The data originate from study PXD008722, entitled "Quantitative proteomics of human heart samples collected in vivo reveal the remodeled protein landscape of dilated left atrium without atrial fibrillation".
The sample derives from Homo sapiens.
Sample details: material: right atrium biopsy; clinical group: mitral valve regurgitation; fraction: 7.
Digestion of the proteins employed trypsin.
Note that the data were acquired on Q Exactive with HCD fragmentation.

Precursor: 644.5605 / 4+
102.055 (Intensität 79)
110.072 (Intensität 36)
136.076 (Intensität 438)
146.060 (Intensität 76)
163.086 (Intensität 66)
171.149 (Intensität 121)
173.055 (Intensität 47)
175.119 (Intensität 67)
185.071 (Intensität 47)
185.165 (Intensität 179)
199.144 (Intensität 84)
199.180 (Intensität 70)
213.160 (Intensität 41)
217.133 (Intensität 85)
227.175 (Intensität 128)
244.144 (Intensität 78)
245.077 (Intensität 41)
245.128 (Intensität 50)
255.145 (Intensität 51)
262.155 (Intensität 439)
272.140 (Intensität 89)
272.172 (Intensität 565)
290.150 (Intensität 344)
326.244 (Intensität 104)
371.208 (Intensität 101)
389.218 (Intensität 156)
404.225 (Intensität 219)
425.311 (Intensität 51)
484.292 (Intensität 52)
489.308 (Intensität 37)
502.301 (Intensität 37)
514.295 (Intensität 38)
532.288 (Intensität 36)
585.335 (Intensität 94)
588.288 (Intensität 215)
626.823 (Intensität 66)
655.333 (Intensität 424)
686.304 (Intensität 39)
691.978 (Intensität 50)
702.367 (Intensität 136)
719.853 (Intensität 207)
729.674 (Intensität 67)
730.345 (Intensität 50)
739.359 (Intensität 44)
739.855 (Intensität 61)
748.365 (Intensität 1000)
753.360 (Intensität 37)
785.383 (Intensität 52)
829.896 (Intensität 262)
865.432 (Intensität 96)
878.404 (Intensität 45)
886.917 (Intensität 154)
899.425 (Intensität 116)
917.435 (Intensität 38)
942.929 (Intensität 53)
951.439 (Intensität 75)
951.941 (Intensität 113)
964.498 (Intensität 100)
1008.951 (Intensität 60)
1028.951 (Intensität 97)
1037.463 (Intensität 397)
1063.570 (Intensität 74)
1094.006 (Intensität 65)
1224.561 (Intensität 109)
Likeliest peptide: W(kyn)VVIGDENYGEGSSREHAALEPR
Assignment confidence: high
Calculated mass: 2574.2099 Da | Mass error: +1.2 ppm | Explained intensity: 78% | Backbone bonds with an ion: 15 of 22 | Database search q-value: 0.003 | Species: Homo sapiens | Measured neutral mass: 2574.213 Da
Peak identities: E immonium = 102.055, H immonium = 110.072, Y immonium = 136.076, a1 = 163.086, int VV-CO = 171.149, int GD = 173.055, y1 = 175.119, int VI-CO = 185.165, int VV = 199.144, int VI = 213.160, int DE = 245.077, y2-NH3 = 255.145, a2 = 262.155, b2-H2O = 272.140, y2 = 272.172, b2 = 290.150, b3-H2O = 371.208, b3 = 389.218, b4-H2O = 484.292, b4 = 502.301, y4 = 514.295, y5 = 585.335, y11²⁺ = 626.823, y12²⁺ = 655.333, y19³⁺ = 691.978, y13²⁺ = 719.853, y20³⁺ = 729.674, y14-H2O²⁺ = 739.359, y14-NH3²⁺ = 739.855, y14²⁺ = 748.365, b7-H2O = 785.383, y15²⁺ = 829.896, y16-NH3²⁺ = 878.404, y16²⁺ = 886.917, b8-H2O = 899.425, b8 = 917.435, y17-NH3²⁺ = 942.929, y17²⁺ = 951.439, y17²⁺ 13C = 951.941, y18²⁺ = 1008.951, y19-NH3²⁺ = 1028.951, y19²⁺ = 1037.463, y20²⁺ = 1094.006